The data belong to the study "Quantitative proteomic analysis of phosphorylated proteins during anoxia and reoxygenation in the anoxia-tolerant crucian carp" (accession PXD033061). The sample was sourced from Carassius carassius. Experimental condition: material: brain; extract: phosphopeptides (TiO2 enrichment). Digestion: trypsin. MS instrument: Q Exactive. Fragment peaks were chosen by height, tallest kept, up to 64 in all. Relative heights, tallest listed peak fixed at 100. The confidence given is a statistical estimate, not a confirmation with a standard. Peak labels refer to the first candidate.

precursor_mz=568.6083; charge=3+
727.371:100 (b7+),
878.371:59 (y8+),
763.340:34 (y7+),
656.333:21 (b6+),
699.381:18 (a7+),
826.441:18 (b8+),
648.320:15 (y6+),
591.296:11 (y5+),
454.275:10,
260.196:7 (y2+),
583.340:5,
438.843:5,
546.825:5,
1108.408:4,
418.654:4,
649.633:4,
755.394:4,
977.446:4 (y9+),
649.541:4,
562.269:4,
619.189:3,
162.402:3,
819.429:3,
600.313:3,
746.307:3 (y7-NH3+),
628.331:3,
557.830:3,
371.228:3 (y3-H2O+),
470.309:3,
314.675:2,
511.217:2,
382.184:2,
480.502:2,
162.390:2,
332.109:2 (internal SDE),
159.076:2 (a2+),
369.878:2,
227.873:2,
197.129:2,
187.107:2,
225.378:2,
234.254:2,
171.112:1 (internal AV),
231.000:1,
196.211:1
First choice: DALREAAVDN[+0.9840]GSDELK
Est. probability: 90%
Mods: deamidation on N10 | Mass error: +1.2 ppm | Source protein: T-complex protein 1 subunit beta (LOC113048327, A0A6P6K174) | Location: 139-154 | Order not fixed by the main ion series: D1-A6, S12-E14, L15-K16